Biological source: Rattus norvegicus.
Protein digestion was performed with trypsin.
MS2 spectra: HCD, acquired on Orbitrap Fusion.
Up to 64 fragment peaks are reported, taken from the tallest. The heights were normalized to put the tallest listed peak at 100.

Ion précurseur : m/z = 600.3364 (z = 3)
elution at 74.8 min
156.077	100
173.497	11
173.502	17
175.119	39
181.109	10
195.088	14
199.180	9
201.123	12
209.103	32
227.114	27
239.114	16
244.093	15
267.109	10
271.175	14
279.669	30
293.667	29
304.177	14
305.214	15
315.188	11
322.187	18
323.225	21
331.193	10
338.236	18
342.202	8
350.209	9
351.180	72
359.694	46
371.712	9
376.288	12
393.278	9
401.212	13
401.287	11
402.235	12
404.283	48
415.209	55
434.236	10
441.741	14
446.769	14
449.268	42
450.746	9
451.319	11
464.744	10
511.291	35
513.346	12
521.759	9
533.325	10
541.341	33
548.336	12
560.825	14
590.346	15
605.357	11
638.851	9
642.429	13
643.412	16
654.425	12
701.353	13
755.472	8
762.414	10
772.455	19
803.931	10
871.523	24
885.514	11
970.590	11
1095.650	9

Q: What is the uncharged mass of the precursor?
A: The neutral mass is 1797.987 Da, from (m/z − 1.00728) × 3.

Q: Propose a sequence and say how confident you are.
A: [+304.2071]-SGHDQVVELLLER
Match probability: 99%

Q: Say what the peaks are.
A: 175.119 [y1], 643.412 [y5], 772.455 [y6], 871.523 [y7], 970.590 [y8], 449.268 [b2], 293.667 [b3^2+], 701.353 [b4], 351.180 [b4^2+], 415.209 [b5^2+], 464.744 [b6^2+], 342.202 [int(VEL)], 305.214 [intact tag]

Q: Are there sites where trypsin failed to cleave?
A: No missed sites.

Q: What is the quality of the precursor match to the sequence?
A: Computed m/z 600.3376, giving -2.0 ppm error.